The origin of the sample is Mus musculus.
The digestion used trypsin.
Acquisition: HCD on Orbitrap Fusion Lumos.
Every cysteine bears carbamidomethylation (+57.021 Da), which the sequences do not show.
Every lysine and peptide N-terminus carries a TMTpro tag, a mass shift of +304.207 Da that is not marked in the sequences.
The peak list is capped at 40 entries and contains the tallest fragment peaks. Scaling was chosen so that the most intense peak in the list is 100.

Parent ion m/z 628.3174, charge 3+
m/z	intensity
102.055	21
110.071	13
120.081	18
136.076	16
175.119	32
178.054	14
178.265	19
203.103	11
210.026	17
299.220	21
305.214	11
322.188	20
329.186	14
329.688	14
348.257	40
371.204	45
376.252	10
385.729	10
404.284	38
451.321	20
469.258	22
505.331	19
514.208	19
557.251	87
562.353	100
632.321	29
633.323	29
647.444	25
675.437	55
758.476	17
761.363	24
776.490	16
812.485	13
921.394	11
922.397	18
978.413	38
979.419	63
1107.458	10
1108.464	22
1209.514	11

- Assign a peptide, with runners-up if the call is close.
  VTGLTEGCEYFFR
How sure: 99%

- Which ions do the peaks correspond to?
  - imm. E, 102.06
- imm. F, 120.08
- imm. Y, 136.08
- y1, 175.12
- tag ion, 305.21
- y2, 322.19
- b1, 404.28
- y3, 469.26
- b2, 505.33
- b3, 562.35
- y4, 632.32
- a4, 647.44
- b4, 675.44
- b5-H2O, 758.48
- y5, 761.36
- b5, 776.49
- y6, 921.39
- y7, 978.41
- y8, 1107.46

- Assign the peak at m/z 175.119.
  m/z 175.119 represents y1, namely the last residue (R), charge 1+.

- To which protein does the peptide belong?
  Titin (Ttn, A2ASS6), residues 22717 to 22729.

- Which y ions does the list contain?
  y1, y2, y3, y4, y5, y6, y7 and y8.

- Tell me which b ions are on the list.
  b1, b2, b3, b4 and b5.